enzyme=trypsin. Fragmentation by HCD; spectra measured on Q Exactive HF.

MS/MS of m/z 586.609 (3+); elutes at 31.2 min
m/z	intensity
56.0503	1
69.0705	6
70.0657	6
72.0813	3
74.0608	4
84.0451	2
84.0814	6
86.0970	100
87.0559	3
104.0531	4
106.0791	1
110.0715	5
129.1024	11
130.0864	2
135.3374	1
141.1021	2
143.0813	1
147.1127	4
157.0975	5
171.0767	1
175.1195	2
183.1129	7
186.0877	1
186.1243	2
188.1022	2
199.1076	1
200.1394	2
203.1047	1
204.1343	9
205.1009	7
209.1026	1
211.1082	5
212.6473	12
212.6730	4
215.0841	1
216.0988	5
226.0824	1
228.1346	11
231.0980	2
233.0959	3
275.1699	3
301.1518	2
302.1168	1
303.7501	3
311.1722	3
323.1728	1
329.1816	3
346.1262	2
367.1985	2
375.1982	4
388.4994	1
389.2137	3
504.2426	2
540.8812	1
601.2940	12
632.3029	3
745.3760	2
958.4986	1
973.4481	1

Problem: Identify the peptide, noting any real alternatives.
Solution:
* INTMTEDAHLNENAGK | 0.99

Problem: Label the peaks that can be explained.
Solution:
ion	m/z
y1(2+)	74.0608
immonium E-H2O	84.0451
immonium K-NH3	84.0814
immonium L/I	86.0970
immonium N	87.0559
immonium M	104.0531
immonium H	110.0715
y1-H2O	129.1024
y1-NH3	130.0864
y1	147.1127
int. NA	186.0877
y2-H2O	186.1243
int. NT-CO	188.1022
a2	200.1394
int. TE-CO	203.1047
y2	204.1343
int. TM-CO	205.1009
int. AH	209.1026
b2-NH3	211.1082
int. TM-H2O	215.0841
int. NT	216.0988
b2	228.1346
int. TE	231.0980
int. TM	233.0959
y3	275.1699
b3-H2O	311.1722
b3	329.1816
int. TED	346.1262
y4	389.2137
y6	632.3029
y7	745.3760

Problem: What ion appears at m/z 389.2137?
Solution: For m/z 389.2137, the assignment is y4: the last 4 residues (NAGK), charge 1+.